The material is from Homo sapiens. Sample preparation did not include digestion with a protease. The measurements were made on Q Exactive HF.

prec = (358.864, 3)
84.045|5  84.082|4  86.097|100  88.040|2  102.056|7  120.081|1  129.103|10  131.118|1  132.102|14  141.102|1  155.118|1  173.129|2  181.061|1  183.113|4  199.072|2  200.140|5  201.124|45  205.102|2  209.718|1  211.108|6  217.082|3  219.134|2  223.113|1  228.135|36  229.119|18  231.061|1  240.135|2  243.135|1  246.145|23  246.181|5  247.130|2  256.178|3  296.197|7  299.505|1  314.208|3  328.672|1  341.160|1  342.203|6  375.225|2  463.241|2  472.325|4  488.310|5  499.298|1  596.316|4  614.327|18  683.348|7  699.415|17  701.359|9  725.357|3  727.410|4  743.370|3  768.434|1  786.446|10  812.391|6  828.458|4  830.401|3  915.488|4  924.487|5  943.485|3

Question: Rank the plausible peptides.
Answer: RVKDDIESL
Conf.: very strong

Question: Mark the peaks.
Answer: imm E-H2O = 84.05 | imm K-NH3 = 84.08 | imm L/I = 86.10 | imm D = 88.04 | imm E = 102.06 | y1 = 132.10 | internal ES-H2O = 199.07 | y2-H2O = 201.12 | internal ES = 217.08 | y2 = 219.13 | internal DI = 229.12 | internal DD = 231.06 | internal IE = 243.14 | b2 = 256.18 | b8-H2O++ = 463.24 | b4 = 499.30 | b5-H2O = 596.32 | b5 = 614.33 | a6 = 699.42 | b6 = 727.41 | a8 = 915.49 | b8 = 943.49